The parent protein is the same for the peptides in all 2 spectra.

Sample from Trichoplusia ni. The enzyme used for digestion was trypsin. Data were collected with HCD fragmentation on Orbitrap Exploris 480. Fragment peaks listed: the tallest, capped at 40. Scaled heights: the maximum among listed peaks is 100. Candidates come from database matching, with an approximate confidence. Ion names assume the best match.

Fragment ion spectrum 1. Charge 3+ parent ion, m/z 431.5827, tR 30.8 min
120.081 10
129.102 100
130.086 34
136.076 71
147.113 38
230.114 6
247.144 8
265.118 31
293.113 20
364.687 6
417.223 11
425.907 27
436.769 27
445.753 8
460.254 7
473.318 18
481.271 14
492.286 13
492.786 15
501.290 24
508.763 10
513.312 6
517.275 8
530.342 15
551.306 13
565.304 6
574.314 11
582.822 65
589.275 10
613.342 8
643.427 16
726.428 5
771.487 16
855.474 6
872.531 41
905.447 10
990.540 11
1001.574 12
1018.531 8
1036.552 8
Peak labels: 147.113 [y_1 +K], 530.342 [y_4 +RNL], 643.427 [y_5 +I], 771.487 [y_6 +Q], 872.531 [y_7 +T], 436.769 [y_7^2+], 1001.574 [y_8 +E], 501.290 [y_8^2+], 582.822 [y_9^2+ +Y], 460.254 [b_7^2+], 517.275 [b_8^2+ +N], 129.102 [y_1-H2O], 130.086 [y_1-NH3], 513.312 [y_4-NH3], 492.286 [y_8-H2O^2+], 574.314 [y_9-NH3^2+], 508.763 [b_8-NH3^2+], 565.304 [b_9-NH3^2+], 425.907 [parent-NH3^3+], 230.114 [internal-TQ], 265.118 [internal-YE-CO], 293.113 [internal-YE], 136.076 [imm. Y], 492.786 [y_8-H2O^2+ isotope]
What it could be:
1) KYETQIRNLK (0.99)

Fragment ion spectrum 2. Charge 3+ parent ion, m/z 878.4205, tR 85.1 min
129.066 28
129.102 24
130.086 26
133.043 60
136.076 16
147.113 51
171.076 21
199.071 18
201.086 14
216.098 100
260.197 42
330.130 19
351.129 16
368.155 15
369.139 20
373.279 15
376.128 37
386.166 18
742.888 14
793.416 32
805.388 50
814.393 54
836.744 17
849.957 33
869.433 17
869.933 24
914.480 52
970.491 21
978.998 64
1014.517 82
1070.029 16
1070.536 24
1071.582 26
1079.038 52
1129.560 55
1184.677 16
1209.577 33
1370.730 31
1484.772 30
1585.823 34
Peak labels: 147.113 [y_1 +K], 260.197 [y_2 +L], 373.279 [y_3 +L], 1071.582 [y_8], 1184.677 [y_9 +L], 1370.730 [y_11 +GE], 1484.772 [y_12 +N], 742.888 [y_12^2+], 1585.823 [y_13 +T], 793.416 [y_13^2+], 849.957 [y_14^2+ +L], 914.480 [y_15^2+ +E], 978.998 [y_16^2+ +E], 1014.517 [y_17^2+ +A], 1079.038 [y_18^2+ +E], 1129.560 [y_19^2+ +T], 1209.577 [y_20^2+ +C[Carbamidomethyl]], 216.098 [b_2 +TN], 376.128 [b_3 +C[Carbamidomethyl]], 129.102 [y_1-H2O], 130.086 [y_1-NH3], 970.491 [y_16-NH3^2+], 1070.029 [y_18-H2O^2+], 199.071 [b_2-NH3], 201.086 [internal-EA], 330.130 [internal-EAE], 133.043 [imm. C(cam)], 136.076 [imm. Y], 1070.536 [y_18-H2O^2+ isotope]
What it could be:
1) TNC[Carbamidomethyl]TEAEELTNGELSERYYLLK (0.99)

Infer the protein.
Protein Spindly (LOC113495390, A0A7E5VNI9).

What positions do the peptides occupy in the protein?
TNCTEAEELTNGELSERYYLLK (10-31), KYETQIRNLK (114-123).

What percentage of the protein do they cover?
32 of 431 residues, which is 7%.